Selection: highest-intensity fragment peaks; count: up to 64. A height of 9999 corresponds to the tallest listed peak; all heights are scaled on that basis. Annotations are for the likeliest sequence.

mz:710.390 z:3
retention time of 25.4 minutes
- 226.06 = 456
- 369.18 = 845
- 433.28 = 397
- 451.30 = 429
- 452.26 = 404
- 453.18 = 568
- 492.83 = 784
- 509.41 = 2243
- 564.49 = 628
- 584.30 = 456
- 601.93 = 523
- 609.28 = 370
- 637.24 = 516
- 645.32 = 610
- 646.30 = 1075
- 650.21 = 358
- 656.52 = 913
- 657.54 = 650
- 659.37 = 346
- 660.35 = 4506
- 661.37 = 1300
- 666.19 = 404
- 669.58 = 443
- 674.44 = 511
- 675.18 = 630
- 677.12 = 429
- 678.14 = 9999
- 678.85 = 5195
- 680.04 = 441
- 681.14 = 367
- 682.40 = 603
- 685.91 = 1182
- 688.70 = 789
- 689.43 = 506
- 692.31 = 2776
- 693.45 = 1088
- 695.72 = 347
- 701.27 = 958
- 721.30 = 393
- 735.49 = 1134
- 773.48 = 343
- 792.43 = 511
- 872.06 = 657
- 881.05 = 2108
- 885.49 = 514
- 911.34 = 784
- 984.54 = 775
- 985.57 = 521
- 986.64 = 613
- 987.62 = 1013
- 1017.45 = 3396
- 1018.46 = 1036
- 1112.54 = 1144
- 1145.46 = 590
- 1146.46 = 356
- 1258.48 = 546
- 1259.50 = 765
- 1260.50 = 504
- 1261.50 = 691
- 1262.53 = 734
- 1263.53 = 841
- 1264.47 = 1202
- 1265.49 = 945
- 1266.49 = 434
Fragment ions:
mz,ion
369.18,y3+
433.28,b1+
509.41,y9++
584.30,y5+
660.35,b3+
661.37,b3+ isotope
721.30,y6+
735.49,y13++
773.48,b11++
792.43,y7+
881.05,b13++
885.49,b5+
984.54,b6+
985.57,b6+ isotope
1017.45,y9+
1018.46,y9+ isotope
1112.54,b7+
1145.46,y10+
1146.46,y10+ isotope
Peptide candidates:
1) (tmtpro)-QVQPQVQPQAHSQPPR	very strong, 99%
Modified residues: a TMTpro tag on the N-terminus; Elemental formula: C86[13C]7H150N28[15N]2O27; Calculated mass: 2128.1462 Da; Share of listed intensity explained: 33%; Protein match: Cip1-interacting zinc finger protein (CIZ1, Q9ULV3); Species: Homo sapiens; Neutral mass: 2128.148 Da; Stretches of unproven order: V2-Q3, P4-Q5, P8-Q9, S12-Q13, P14-R16

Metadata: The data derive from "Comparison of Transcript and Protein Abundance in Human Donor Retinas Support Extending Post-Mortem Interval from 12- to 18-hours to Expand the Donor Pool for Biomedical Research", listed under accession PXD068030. The biological source of the sample is Homo sapiens. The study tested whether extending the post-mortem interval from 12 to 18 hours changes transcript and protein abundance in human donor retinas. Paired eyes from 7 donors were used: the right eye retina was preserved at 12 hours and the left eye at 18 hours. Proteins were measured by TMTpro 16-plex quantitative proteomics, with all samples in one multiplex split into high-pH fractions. Sample conditions: material: retina (macular punch inferior to fovea); mixed in multiplex: post-mortem interval 12 h and 18 h, 7 donors; fraction: high pH fraction 20% acetonitrile. Digestion: trypsin. Run on Orbitrap Eclipse, fragmented with CID. Expect fragment mass errors of up to 0.5 m/z.